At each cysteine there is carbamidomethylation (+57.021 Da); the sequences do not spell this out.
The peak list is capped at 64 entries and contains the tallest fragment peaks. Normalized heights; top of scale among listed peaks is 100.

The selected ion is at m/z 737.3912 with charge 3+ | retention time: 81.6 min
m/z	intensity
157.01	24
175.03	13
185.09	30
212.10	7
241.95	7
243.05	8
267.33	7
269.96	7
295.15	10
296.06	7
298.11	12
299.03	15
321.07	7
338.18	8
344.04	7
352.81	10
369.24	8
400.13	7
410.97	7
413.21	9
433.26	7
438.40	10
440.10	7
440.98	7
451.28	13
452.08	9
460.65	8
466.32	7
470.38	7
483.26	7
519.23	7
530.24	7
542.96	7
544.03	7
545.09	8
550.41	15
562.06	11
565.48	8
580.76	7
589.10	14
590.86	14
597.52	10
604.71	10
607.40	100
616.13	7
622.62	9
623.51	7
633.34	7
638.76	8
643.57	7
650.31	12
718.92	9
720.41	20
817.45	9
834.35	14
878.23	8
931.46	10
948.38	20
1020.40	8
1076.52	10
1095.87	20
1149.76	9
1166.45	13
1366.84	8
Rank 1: AILANPTYAEAFNNLGVLYR - 99%
PTMs: none; Chemical formula: C102H156N26O29; Monoisotopic mass: 2209.1532 Da; Bond coverage: 14 of 19; Observed mass: 2209.152 Da
Peak assignments: 157.01: a2 or y1-18, 175.03: y1, 185.09: b2, 298.11: b3, 321.07: y2-17, 338.18: y2, 369.24: b4, 433.26: y3-18, 451.28: y3, 466.32: b5-17, 483.26: b5, 550.41: y4, 607.40: y5, 720.41: y6, 817.45: y7-17, 834.35: y7, 931.46: y8-17, 948.38: y8, 1166.45: y10, 1366.84: y12

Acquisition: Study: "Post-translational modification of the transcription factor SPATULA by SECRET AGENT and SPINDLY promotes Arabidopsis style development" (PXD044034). The sample comes from Arabidopsis thaliana. Recorded for this sample: material: inflorescence. Digestion of the proteins employed trypsin. Fragmentation: HCD; instrument: Orbitrap Fusion. MS2 resolution: low (0.5 m/z tolerance).